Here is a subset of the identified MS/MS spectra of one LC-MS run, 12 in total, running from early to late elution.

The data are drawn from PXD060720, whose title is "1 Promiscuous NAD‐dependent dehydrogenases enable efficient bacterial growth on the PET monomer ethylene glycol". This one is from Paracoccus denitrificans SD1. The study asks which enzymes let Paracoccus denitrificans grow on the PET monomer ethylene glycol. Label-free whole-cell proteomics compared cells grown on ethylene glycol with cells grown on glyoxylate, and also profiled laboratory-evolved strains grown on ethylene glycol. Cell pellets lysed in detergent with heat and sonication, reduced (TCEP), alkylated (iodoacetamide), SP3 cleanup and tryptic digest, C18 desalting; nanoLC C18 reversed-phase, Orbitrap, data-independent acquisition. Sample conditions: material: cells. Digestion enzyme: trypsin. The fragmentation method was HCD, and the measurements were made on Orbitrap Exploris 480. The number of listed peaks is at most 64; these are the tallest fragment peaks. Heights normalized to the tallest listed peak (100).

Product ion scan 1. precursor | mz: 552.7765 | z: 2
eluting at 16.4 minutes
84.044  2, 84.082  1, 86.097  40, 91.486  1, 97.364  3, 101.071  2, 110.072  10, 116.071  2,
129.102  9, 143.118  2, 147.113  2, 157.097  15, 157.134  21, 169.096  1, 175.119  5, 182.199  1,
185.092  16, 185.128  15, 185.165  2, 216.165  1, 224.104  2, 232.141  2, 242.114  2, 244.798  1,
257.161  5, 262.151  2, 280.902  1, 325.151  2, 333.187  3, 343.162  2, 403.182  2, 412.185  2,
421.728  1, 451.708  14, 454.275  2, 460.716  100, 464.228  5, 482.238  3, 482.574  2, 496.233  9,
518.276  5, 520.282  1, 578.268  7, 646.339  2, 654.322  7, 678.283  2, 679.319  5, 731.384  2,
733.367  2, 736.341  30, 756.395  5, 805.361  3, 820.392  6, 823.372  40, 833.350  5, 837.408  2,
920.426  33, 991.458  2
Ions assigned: 175.119 y1 +R; 232.141 y2 +G; 333.187 y3 +T; 464.228 y4 +M; 578.268 y5 +N; 679.319 y6 +T; 736.341 y7 +G; 823.372 y8 +S; 412.185 y8^2; 920.426 y9 +P; 460.716 y9^2; 991.458 y10 +A; 496.233 y10^2; 185.128 b2 +IA; 805.361 y8-H2O; 403.182 y8-H2O^2; 451.708 y9-H2O^2; 157.134 a2; 157.097 int PS-CO; 169.096 int AP; 185.092 int PS; 224.104 int PSG-H2O; 242.114 int PSG; 343.162 int PSGT; 86.097 L/I immonium
Candidate: IAPSGTNMTGR
How sure: very strong
Other contenders: none close
Monoisotopic mass: 1103.5393 Da; From protein: Translocation and assembly module TamB C-terminal domain-containing protein (Pden_2678, A1B5H1); Residues: 797-807; Order taken from the database: none

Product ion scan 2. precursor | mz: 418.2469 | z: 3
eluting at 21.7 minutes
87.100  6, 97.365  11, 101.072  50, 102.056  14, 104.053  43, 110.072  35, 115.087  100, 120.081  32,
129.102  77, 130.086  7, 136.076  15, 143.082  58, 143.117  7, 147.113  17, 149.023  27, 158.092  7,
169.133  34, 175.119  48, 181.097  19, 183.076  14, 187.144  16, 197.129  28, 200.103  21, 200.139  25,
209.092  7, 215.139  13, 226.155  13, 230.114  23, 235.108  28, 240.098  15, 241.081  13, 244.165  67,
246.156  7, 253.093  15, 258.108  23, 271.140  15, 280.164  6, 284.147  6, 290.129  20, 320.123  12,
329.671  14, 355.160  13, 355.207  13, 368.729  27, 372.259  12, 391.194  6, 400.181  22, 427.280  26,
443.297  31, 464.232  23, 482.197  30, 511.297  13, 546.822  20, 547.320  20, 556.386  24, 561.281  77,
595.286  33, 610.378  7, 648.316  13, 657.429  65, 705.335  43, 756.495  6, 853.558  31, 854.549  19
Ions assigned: 147.113 y1 +K; 244.165 y2 +P; 372.259 y3 +K; 443.297 y4 +A; 556.386 y5 +L; 657.429 y6 +T; 756.495 y7 +V; 853.558 y8 +P; 427.280 y8^2; 143.082 b2 +AA; 271.140 b3 +Q; 400.181 b4 +E; 129.102 y1-H2O; 130.086 y1-NH3; 226.155 y2-H2O; 546.822 y10-H2O^2; 547.320 y10-NH3^2; 115.087 a2; 355.160 int QEP; 101.072 Q immonium; 102.056 E immonium
Candidate: AAQEPVTLAKPK
How sure: very strong
Other contenders: none close
Monoisotopic mass: 1251.7187 Da; From protein: Poly(R)-hydroxyalkanoic acid synthase, class I (Pden_0958, A1B0M5); Residues: 63-74; Order taken from the database: none

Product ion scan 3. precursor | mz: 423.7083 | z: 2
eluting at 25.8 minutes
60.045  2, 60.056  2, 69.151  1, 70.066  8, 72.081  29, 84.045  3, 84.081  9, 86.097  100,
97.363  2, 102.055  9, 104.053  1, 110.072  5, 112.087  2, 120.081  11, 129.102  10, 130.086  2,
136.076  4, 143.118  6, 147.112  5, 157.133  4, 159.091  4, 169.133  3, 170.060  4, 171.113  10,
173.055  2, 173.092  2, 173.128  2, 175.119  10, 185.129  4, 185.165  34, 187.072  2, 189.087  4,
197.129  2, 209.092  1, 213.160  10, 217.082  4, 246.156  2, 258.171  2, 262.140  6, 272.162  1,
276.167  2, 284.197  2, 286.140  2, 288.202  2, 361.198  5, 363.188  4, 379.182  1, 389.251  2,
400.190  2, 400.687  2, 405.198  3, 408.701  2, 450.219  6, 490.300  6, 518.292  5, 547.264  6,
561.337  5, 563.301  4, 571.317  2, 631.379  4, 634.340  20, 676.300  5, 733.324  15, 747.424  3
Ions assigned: 175.119 y1 +R; 361.198 y2 +W; 547.264 y4 +GE; 676.300 y5 +E; 733.324 y6 +G; 171.113 b2 +LG; 143.118 a2; 272.162 a3; 84.045 E-H2O immonium; 86.097 L/I immonium; 102.055 E immonium; 112.087 R-NH3 immonium; 159.091 W immonium
Candidate: LGEGEWR
How sure: very strong
Other contenders: none close
Monoisotopic mass: 845.4032 Da; From protein: 3-phosphoshikimate 1-carboxyvinyltransferase (aroA, A1B474); Residues: 73-79; Order taken from the database: G4-E5
Apparently also in the isolation window: VIALSTDK, charge 2, m/z 423.75; its peaks: 147.112 y1; 213.160 b2; 262.140 y2; 284.197 b3; 363.188 y3; 450.219 y4; 563.301 y5; 634.340 y6; 747.424 y7

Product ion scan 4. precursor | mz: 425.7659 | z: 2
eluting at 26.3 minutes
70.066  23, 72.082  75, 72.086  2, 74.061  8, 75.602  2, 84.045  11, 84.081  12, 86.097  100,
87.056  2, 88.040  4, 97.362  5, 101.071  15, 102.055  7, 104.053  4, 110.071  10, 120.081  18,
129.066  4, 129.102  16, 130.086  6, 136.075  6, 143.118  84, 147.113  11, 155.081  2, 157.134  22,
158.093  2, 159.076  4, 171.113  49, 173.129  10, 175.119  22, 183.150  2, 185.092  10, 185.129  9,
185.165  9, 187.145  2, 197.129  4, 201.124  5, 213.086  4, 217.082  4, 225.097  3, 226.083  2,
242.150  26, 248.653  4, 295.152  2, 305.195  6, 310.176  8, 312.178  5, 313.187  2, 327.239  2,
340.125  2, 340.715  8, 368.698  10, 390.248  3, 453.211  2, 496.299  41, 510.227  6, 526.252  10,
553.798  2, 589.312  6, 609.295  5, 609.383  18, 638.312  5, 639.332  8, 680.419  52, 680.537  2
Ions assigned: 175.119 y1 +R; 312.178 y2 +H; 496.299 y4 +AL; 248.653 y4^2; 609.383 y5 +I; 305.195 y5^2; 680.419 y6 +A; 340.715 y6^2; 390.248 y7^2 +V; 171.113 b2 +AV; 242.150 b3 +A; 158.093 y1-NH3; 295.152 y2-NH3; 143.118 a2; 157.134 int AI-CO; 185.129 int AI; 72.082 V immonium; 86.097 L/I immonium; 110.071 H immonium
Candidate: AVAIALHR
How sure: very strong
Other contenders: none close
Monoisotopic mass: 849.5185 Da; From protein: Binding-protein-dependent transport systems inner membrane component (Pden_0033, A1AY06); Residues: 229-236; Order taken from the database: A5-L6

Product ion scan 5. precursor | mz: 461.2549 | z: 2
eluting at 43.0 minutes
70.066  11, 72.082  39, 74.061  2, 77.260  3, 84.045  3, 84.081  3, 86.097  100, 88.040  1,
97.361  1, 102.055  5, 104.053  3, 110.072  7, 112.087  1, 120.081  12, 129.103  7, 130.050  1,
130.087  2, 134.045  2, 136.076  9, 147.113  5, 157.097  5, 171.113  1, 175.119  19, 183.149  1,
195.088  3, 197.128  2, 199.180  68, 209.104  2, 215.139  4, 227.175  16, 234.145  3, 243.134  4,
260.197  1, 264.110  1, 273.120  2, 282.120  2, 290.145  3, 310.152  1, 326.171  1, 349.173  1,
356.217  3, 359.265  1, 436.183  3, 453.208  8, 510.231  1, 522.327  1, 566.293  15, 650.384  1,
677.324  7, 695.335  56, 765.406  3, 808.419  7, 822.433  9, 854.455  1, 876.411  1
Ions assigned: 175.119 y1 +R; 290.145 y2 +D; 453.208 y3 +Y; 566.293 y4 +L; 695.335 y5 +E; 808.419 y6 +I; 227.175 b2 +LI; 356.217 b3 +E; 273.120 y2-NH3; 436.183 y3-NH3; 677.324 y5-H2O; 199.180 a2; 215.139 int IE-CO; 243.134 int IE; 84.045 E-H2O immonium; 86.097 L/I immonium; 88.040 D immonium; 102.055 E immonium; 112.087 R-NH3 immonium; 136.076 Y immonium
Candidate: LIELYDR
How sure: very strong
Other contenders: none close
Monoisotopic mass: 920.4967 Da; From protein: AMP nucleosidase (amn, A1AZ24); Residues: 31-37; Order taken from the database: none
Apparently also in the isolation window: GHSVEFTAHPLDAMDSK, charge 4, m/z 461.22; its peaks: 147.113 y1; 195.088 b2; 234.145 y2; 282.120 b3; 349.173 y3; 510.231 b5; 876.411 y8

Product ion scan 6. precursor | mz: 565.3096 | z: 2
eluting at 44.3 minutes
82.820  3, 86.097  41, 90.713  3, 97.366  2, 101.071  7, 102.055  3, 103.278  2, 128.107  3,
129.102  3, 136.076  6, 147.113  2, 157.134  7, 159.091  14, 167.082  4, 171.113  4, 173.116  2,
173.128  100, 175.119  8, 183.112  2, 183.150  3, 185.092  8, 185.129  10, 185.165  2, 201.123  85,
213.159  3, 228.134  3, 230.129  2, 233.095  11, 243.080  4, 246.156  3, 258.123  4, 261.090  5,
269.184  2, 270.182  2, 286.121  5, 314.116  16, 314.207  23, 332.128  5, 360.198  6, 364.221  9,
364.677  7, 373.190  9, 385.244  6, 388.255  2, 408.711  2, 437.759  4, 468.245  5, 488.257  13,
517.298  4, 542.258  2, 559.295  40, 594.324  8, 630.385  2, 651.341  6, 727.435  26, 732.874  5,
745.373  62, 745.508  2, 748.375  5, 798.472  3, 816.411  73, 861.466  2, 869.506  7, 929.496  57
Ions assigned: 175.119 y1 +R; 246.156 y2 +A; 360.198 y3 +N; 488.257 y4 +Q; 559.295 y5 +A; 745.373 y6 +W; 373.190 y6^2; 816.411 y7 +A; 408.711 y7^2; 929.496 y8 +I; 201.123 b2 +TV; 314.207 b3 +I; 385.244 b4 +A; 364.677 y6-NH3^2; 183.112 b2-H2O; 173.128 a2; 157.134 int IA-CO; 185.129 int IA; 185.165 int VI-CO; 213.159 int VI; 230.129 int AW-CO; 258.123 int AW; 86.097 L/I immonium; 101.071 Q immonium; 159.091 W immonium
Candidate: TVIAWAQNAR
How sure: very strong
Other contenders: none close
Monoisotopic mass: 1128.6040 Da; From protein: Cobaltochelatase subunit CobS (Pden_2189, A1B437); Residues: 268-277; Order taken from the database: T1-V2

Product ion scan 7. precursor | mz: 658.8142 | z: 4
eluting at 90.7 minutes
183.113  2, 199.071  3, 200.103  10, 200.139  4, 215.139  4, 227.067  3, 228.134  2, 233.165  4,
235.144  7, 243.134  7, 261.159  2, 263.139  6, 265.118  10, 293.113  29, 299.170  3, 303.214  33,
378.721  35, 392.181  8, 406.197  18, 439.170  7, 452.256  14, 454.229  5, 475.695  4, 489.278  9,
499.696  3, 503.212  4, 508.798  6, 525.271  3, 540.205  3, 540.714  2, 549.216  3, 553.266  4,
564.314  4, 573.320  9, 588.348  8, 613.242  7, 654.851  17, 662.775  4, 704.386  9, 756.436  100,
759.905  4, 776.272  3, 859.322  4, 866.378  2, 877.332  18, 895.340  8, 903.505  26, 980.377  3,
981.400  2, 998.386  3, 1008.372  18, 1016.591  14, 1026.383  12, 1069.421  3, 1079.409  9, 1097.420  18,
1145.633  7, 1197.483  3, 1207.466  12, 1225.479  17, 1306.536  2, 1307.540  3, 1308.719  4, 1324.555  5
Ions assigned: 303.214 y2 +KR; 489.278 y4 +AD; 588.348 y5 +V; 756.436 y7 +PA; 378.721 y7^2; 903.505 y8 +F; 452.256 y8^2; 1016.591 y9 +L; 508.798 y9^2; 1145.633 y10 +E; 573.320 y10^2; 654.851 y11^2 +Y; 704.386 y12^2 +V; 895.340 b7; 1026.383 b8 +M; 1097.420 b9 +A; 549.216 b9^2; 1225.479 b10 +Q; 613.242 b10^2; 1324.555 b11 +V; 662.775 b11^2; 564.314 y10-H2O^2; 759.905 y13-NH3^2; 227.067 b2-H2O; 877.332 b7-H2O; 439.170 b7-H2O^2; 1008.372 b8-H2O; 1079.409 b9-H2O; 540.205 b9-H2O^2; 1207.466 b10-H2O; 1306.536 b11-H2O; 998.386 a8; 1069.421 a9; 1197.483 a10; 200.103 int AQ; 200.139 int QV-CO; 215.139 int EL-CO; 228.134 int QV; 233.165 int LF-CO; 235.144 int VY-CO; 243.134 int EL; 261.159 int LF; 263.139 int VY; 265.118 int YE-CO; 293.113 int YE; 299.170 int AQV; 392.181 int VYE; 406.197 int YEL; 454.229 int PAVAD; 553.266 int YELF; 1307.540 b11-H2O 13C
Candidate: EDDYRDTMAQVYELFPAVADKR
How sure: very strong
Other contenders: none close
Monoisotopic mass: 2631.2275 Da; From protein: Amino acid/amide ABC transporter ATP-binding protein 2, HAAT family (Pden_3930, A1B902); Residues: 109-130; Order taken from the database: E1-T7, P16-A17, A19-D20, K21-R22

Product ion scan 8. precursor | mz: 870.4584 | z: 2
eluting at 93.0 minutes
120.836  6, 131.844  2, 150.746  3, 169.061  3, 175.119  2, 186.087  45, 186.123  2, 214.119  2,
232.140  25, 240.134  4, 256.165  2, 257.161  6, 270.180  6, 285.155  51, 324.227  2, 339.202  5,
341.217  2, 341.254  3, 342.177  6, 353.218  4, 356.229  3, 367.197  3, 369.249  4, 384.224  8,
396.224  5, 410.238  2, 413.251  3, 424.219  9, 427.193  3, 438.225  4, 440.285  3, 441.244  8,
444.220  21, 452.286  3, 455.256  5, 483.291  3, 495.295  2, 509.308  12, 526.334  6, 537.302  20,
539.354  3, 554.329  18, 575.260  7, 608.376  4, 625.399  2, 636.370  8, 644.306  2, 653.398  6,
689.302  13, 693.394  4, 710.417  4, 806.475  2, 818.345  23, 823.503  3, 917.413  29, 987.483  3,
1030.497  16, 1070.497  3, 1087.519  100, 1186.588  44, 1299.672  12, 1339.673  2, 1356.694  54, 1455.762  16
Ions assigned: 175.119 y1 +R; 232.140 y2 +G; 444.220 y4 +PD; 575.260 y5 +M; 689.302 y6 +N; 818.345 y7 +E; 917.413 y8 +V; 1030.497 y9 +L; 1087.519 y10 +G; 1186.588 y11 +V; 1299.672 y12 +L; 1356.694 y13 +G; 1455.762 y14 +V; 186.087 b2 +AN; 285.155 b3 +V; 384.224 b4 +V; 441.244 b5 +G; 554.329 b6 +L; 653.398 b7 +V; 710.417 b8 +G; 823.503 b9 +L; 427.193 y4-NH3; 1070.497 y10-NH3; 1339.673 y13-NH3; 169.061 b2-NH3; 367.197 b4-NH3; 424.219 b5-NH3; 537.302 b6-NH3; 636.370 b7-NH3; 693.394 b8-NH3; 806.475 b9-NH3; 257.161 a3; 356.229 a4; 413.251 a5; 526.334 a6; 625.399 a7; 186.123 int NV-CO; 214.119 int NV; 256.165 int VVG; 270.180 int VGL; 369.249 int VVGL
Candidate: ANVVGLVGLVENMPDGR
How sure: very strong
Other contenders: none close
Monoisotopic mass: 1738.9036 Da; From protein: Probable cytosol aminopeptidase (pepA, A1B0H0); Residues: 340-356; Order taken from the database: A1-N2, P14-D15

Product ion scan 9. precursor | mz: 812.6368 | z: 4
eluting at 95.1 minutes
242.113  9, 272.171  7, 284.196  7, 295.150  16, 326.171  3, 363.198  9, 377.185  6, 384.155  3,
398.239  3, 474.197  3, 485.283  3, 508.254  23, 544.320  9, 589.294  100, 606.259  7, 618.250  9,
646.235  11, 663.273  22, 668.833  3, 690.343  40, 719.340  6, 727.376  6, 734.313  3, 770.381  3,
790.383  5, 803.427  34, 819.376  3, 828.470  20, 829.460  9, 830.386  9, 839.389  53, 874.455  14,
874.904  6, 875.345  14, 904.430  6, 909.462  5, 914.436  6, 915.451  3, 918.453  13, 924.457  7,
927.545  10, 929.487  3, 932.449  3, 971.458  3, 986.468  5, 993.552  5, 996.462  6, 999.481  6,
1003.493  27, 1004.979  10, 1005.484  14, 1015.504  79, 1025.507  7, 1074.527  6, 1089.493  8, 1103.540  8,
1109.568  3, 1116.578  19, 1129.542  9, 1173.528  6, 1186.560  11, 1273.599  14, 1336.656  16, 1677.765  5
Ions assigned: 363.198 y3 +TSR; 589.294 y5 +PE; 295.150 y5^2; 690.343 y6 +T; 803.427 y7 +L; 918.453 y8 +D; 1015.504 y9 +P; 508.254 y9^2; 1129.542 y10 +N; 1186.560 y11 +G; 1273.599 y12 +S; 1677.765 y16; 839.389 y16^2; 874.904 y17^2 +A; 284.196 b3 +AIV; 398.239 b4 +N; 727.376 b7 +PTM; 874.455 b8 +F; 1003.493 b9 +E; 1116.578 b10 +L; 1336.656 b12 +YG; 830.386 y16-H2O^2; 986.468 b9-NH3; 242.113 int PGS; 326.171 int PDL; 384.155 int YGY; 606.259 int PTMFE; 719.340 int PTMFEL
Candidate: AIVNPTMFELYGYAPGSYSGNPDLTPETSR
How sure: very strong
Other contenders: none close
Monoisotopic mass: 3246.5179 Da; From protein: TonB-dependent receptor (Pden_4382, A1BAA2); Residues: 424-453; Order taken from the database: A1-V3, P5-M7, Y11-G12, P15-Y18, P26-E27, T28-R30

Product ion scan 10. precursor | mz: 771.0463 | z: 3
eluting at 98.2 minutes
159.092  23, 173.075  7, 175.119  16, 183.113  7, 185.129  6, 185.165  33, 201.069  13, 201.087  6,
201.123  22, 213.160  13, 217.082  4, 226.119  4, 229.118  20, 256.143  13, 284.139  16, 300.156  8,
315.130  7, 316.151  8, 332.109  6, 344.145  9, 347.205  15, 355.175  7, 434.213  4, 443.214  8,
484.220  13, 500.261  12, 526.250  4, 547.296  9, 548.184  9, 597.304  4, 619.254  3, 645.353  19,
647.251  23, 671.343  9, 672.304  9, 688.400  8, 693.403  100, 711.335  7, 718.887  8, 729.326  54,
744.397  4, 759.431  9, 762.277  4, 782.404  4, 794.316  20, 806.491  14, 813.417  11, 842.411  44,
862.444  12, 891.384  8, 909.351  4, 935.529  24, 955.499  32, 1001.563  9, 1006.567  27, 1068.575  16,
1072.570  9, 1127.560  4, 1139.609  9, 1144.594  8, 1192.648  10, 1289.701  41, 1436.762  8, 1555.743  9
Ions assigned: 693.403 y6; 347.205 y6^2; 806.491 y7 +I; 935.529 y8 +E; 1006.567 y9 +A; 1192.648 y10 +W; 1289.701 y11 +P; 645.353 y11^2; 1436.762 y12 +F; 718.887 y12^2; 229.118 b2 +ID; 647.251 b6; 201.123 a2; 619.254 a6; 316.151 int SEV; 332.109 int PCM; 355.175 int PWA; 434.213 int PQAH; 484.220 int PWAE; 547.296 int PQAHL; 548.184 int PCMSE; 597.304 int PWAEI; 159.092 W immonium
Candidate: IDPCMSEVFPWAEIPQAHLK
How sure: strong
Other contenders: none close
From protein: Crotonyl-CoA reductase (Pden_3873, A1B8U5); Residues: 376-395

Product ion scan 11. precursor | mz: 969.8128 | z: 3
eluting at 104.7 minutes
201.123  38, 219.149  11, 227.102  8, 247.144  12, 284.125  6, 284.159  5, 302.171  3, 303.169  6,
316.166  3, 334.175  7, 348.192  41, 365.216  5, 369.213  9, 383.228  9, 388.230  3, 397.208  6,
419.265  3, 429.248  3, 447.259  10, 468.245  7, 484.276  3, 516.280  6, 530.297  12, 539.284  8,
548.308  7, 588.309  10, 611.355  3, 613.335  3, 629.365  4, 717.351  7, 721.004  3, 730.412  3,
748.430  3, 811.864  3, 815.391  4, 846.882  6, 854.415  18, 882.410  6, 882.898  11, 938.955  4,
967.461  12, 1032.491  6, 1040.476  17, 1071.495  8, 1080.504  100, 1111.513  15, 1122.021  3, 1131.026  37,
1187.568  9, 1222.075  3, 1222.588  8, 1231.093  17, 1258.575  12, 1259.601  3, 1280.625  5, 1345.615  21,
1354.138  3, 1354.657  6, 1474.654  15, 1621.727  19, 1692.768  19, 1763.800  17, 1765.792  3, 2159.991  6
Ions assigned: 388.230 y3 +VNR; 588.309 y5 +AE; 717.351 y6 +E; 854.415 y7 +H; 1040.476 y9 +AD; 1111.513 y10 +A; 1258.575 y11 +F; 1345.615 y12 +S; 1474.654 y13 +E; 1621.727 y14 +F; 1692.768 y15 +A; 846.882 y15^2; 1763.800 y16 +A; 882.410 y16^2; 938.955 y17^2 +L; 967.461 y18^2 +G; 2159.991 y20 +PE; 1080.504 y20^2; 1131.026 y21^2 +T; 1187.568 y22^2 +L; 1231.093 y23^2 +S; 1280.625 y24^2 +V; 1354.138 y25^2 +F; 201.123 b2 +TV; 348.192 b3 +F; 447.259 b4 +V; 748.430 b7 +SLT; 1071.495 y20-H2O^2; 1122.021 y21-H2O^2; 1222.075 y23-H2O^2; 1222.588 y23-NH3^2; 429.248 b4-H2O; 516.280 b5-H2O; 629.365 b6-H2O; 730.412 b7-H2O; 419.265 a4; 219.149 int VF-CO; 227.102 int PE; 247.144 int VF; 284.125 int PEG; 284.159 int SLT-H2O; 302.171 int SLT; 316.166 int FVS-H2O; 334.175 int FVS; 397.208 int PEGL; 468.245 int PEGLA; 539.284 int PEGLAA
Candidate: TVFVSLTPEGLAAFESFAADHEAEVNR
How sure: very strong
Other contenders: none close
Monoisotopic mass: 2906.4087 Da; From protein: Transcriptional regulator, MarR family (Pden_5089, A1BCA5); Residues: 95-121; Order taken from the database: T1-V2, P8-E9, A19-D20, A23-E24, V25-R27

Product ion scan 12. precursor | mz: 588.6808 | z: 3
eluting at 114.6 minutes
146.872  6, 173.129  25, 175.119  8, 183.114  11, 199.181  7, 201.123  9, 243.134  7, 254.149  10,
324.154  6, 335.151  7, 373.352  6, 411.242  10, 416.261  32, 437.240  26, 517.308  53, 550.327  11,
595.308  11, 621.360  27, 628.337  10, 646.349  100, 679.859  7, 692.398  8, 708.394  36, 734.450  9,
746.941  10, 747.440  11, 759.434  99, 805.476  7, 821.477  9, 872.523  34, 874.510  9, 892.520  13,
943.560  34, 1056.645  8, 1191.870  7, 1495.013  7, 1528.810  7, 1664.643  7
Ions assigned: 175.119 y1 +R; 416.261 y4 +GLA; 517.308 y5 +T; 646.349 y6 +E; 759.434 y7 +I; 872.523 y8 +I; 943.560 y9 +A; 1056.645 y10 +L; 746.941 y14^2; 201.123 b2 +VT; 595.308 b6; 708.394 b7 +L; 821.477 b8 +L; 892.520 b9 +A; 628.337 y6-H2O; 183.114 b2-H2O; 254.149 b3-H2O; 874.510 b9-H2O; 173.129 a2; 243.134 int EL; 324.154 int PPE; 437.240 int PPEL; 550.327 int PPELL; 621.360 int PPELLA; 747.440 y14^2 13C
Candidate: VTAPPELLAIIETGLAR
How sure: very strong
Other contenders: none close
Monoisotopic mass: 1763.0193 Da; From protein: YlxR domain-containing protein (Pden_2593, A1B586); Residues: 79-95; Order taken from the database: V1-T2, P4-E6, G14-A16